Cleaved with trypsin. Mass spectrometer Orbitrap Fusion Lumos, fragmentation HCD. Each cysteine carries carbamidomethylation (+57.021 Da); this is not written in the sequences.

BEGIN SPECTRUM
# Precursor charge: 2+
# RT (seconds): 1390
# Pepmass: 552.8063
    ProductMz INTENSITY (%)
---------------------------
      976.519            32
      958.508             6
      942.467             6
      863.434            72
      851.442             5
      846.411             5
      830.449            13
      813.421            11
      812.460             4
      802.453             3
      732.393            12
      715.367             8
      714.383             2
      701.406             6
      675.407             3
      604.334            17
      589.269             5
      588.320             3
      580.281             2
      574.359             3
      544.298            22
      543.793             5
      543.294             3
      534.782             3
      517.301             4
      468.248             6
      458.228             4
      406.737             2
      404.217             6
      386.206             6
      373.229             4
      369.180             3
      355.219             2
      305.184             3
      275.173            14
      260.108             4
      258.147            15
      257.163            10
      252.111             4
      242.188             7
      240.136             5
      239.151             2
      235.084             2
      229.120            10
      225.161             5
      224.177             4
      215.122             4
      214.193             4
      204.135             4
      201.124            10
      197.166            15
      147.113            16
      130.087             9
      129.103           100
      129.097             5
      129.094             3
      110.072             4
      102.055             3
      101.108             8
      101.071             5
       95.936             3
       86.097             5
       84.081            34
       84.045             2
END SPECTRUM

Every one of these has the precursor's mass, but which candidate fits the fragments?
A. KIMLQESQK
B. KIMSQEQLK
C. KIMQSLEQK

The peptide is KIMQSLEQK (C). b and y ions matched: 9 for A, 9 for B and 14 for C.

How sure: 99%
Assignments: E-H2O immonium at 84.045 | K-NH3 immonium at 84.081 | L/I immonium at 86.097 | Q immonium at 101.071 | a1 at 101.108 | E immonium at 102.055 | y1-H2O at 129.103 | y1-NH3 at 130.087 | y1 at 147.113 | SL internal at 201.124 | a2 at 214.193 | b2-H2O at 224.177 | b2-NH3 at 225.161 | b2 at 242.188 | y2-H2O at 257.163 | y2-NH3 at 258.147 | MQ internal at 260.108 | y2 at 275.173 | b3-H2O at 355.219 | b3 at 373.229 | y3-H2O at 386.206 | y3 at 404.217 | QSLE internal at 458.228 | y4 at 517.301 | p-NH3^2+ at 544.298 | b5 at 588.320 | y5 at 604.334 | b6 at 701.406 | y6-H2O at 714.383 | y6-NH3 at 715.367 | y6 at 732.393 | a7 at 802.453 | b7-NH3 at 813.421 | b7 at 830.449 | y7-NH3 at 846.411 | y7 at 863.434 | b8 at 958.508 | y8 at 976.519